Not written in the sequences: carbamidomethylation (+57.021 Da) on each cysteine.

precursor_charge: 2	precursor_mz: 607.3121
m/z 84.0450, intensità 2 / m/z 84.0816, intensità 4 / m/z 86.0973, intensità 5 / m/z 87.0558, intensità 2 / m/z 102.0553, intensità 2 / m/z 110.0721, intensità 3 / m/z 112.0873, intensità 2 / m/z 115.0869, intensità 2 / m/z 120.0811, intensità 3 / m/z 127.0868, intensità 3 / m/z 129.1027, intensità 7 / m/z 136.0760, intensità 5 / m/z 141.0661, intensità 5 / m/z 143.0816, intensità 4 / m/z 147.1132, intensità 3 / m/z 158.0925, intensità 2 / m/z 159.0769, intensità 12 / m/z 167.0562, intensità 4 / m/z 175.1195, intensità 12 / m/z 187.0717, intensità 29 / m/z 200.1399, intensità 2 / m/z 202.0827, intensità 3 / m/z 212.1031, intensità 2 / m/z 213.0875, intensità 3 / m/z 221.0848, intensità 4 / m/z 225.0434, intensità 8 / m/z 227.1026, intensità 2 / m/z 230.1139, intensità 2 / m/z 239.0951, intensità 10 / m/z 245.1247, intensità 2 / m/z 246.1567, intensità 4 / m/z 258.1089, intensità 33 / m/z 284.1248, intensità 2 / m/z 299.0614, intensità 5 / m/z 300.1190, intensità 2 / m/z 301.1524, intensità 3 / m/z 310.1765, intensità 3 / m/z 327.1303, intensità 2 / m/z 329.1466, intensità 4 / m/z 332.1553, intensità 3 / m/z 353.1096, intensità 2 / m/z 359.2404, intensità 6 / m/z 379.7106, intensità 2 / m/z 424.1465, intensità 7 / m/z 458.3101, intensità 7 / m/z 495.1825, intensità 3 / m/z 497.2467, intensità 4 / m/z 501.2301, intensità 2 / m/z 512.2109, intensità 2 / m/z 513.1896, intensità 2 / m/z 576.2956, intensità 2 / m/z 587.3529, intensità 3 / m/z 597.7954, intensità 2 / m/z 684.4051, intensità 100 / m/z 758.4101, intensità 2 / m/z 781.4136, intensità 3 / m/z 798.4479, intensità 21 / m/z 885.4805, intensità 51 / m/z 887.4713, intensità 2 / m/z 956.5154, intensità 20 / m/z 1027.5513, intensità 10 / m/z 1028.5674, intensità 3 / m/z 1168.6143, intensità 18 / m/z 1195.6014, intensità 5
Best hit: GEAASNPEVIAR (prob. 99%)
Mass error: -0.2 ppm
Share of listed intensity explained: 72%
Bonds covered: 10 of 11
Ion assignments:
m/z 84.0450, intensità 2 immonium E-H2O / m/z 84.0816, intensità 4 unknown / m/z 86.0973, intensità 5 immonium L/I / m/z 87.0558, intensità 2 immonium N / m/z 102.0553, intensità 2 immonium E / m/z 110.0721, intensità 3 unknown / m/z 112.0873, intensità 2 immonium R-NH3 / m/z 115.0869, intensità 2 int. AA-CO / m/z 120.0811, intensità 3 unknown / m/z 127.0868, intensità 3 unknown / m/z 129.1027, intensità 7 unknown / m/z 136.0760, intensità 5 unknown / m/z 141.0661, intensità 5 unknown / m/z 143.0816, intensità 4 int. AA / m/z 147.1132, intensità 3 unknown / m/z 158.0925, intensità 2 y1-NH3 / m/z 159.0769, intensità 12 a2 / m/z 167.0562, intensità 4 unknown / m/z 175.1195, intensità 12 y1 / m/z 187.0717, intensità 29 b2 / m/z 200.1399, intensità 2 unknown / m/z 202.0827, intensità 3 int. SN / m/z 212.1031, intensità 2 int. NP / m/z 213.0875, intensità 3 unknown / m/z 221.0848, intensità 4 unknown / m/z 225.0434, intensità 8 unknown / m/z 227.1026, intensità 2 int. PE / m/z 230.1139, intensità 2 a3 / m/z 239.0951, intensità 10 unknown / m/z 245.1247, intensità 2 unknown / m/z 246.1567, intensità 4 y2 / m/z 258.1089, intensità 33 b3 / m/z 284.1248, intensità 2 unknown / m/z 299.0614, intensità 5 unknown / m/z 300.1190, intensità 2 unknown / m/z 301.1524, intensità 3 a4 / m/z 310.1765, intensità 3 unknown / m/z 327.1303, intensità 2 unknown / m/z 329.1466, intensità 4 b4 / m/z 332.1553, intensità 3 unknown / m/z 353.1096, intensità 2 unknown / m/z 359.2404, intensità 6 y3 / m/z 379.7106, intensità 2 unknown / m/z 424.1465, intensità 7 unknown / m/z 458.3101, intensità 7 y4 / m/z 495.1825, intensità 3 unknown / m/z 497.2467, intensità 4 unknown / m/z 501.2301, intensità 2 unknown / m/z 512.2109, intensità 2 b6-H2O / m/z 513.1896, intensità 2 b6-NH3 / m/z 576.2956, intensità 2 unknown / m/z 587.3529, intensità 3 y5 / m/z 597.7954, intensità 2 unknown / m/z 684.4051, intensità 100 y6 / m/z 758.4101, intensità 2 unknown / m/z 781.4136, intensità 3 unknown / m/z 798.4479, intensità 21 y7 / m/z 885.4805, intensità 51 y8 / m/z 887.4713, intensità 2 unknown / m/z 956.5154, intensità 20 y9 / m/z 1027.5513, intensità 10 y10 / m/z 1028.5674, intensità 3 unknown / m/z 1168.6143, intensità 18 unknown / m/z 1195.6014, intensità 5 unknown

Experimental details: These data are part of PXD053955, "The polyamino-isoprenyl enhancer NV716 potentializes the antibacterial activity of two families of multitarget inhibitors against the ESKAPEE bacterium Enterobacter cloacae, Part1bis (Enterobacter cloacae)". Source species: Enterobacter cloacae. Sample conditions: strain: ATCC 23355; material: cell lysate; extract: streptavidin enrichment of click-labelled proteins. Digest: trypsin. Measured on Q Exactive Plus. Peaks come from MaxQuant's processed lists, in which most multiply charged fragments are given as 1+.